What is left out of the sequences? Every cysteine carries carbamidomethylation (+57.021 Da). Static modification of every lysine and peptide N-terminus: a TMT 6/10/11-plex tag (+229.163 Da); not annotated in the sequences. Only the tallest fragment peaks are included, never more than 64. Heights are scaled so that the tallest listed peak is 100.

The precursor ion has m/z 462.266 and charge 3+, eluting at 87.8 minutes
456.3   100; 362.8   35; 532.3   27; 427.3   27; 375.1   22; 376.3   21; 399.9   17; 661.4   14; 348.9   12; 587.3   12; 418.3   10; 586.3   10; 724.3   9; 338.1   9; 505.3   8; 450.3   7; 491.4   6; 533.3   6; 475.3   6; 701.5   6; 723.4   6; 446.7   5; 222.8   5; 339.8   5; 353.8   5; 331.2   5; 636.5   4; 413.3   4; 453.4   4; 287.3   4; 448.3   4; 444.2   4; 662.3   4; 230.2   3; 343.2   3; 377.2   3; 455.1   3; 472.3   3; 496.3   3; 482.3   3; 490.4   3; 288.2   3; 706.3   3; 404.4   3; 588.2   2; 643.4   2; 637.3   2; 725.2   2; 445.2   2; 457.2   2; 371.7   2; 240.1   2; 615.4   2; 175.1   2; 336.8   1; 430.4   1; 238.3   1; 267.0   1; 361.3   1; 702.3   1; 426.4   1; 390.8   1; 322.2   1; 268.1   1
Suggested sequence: IEN[Deamidated]HEGVK
Match probability: 98%
Competing matches: none close
Explained intensity: 45% | Backbone bonds with an ion: 7 of 7 | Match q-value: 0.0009 | Organism: Rattus norvegicus | Residues the ladder does not order: none
Assignments: 331.2 -> y4++ | 343.2 -> b1 | 362.8 -> b4++ | 376.3 -> y1 | 377.2 -> y1 iso1 | 399.9 -> y5++ | 418.3 -> b5-H2O++ | 427.3 -> b5++ | 444.2 -> a2 | 472.3 -> b2 | 475.3 -> y2 | 505.3 -> b7++ | 532.3 -> y3 | 533.3 -> y3 iso1 | 587.3 -> b3 | 588.2 -> b3 iso1 | 661.4 -> y4 | 662.3 -> y4 iso1 | 706.3 -> b4-H2O | 724.3 -> b4 | 725.2 -> b4 iso1

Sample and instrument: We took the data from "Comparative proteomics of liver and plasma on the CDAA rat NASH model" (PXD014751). The sample under study is from Rattus norvegicus. Conditions of this sample: strain: Han Wistar (RjHan:WI); time: 12 weeks on diet; diet: CDAA and CSAA animals mixed in one TMT plex. Digestion was done with trypsin. Acquisition: CID on Orbitrap Fusion Lumos. Low-resolution MS/MS; allow 0.5 m/z on fragment masses.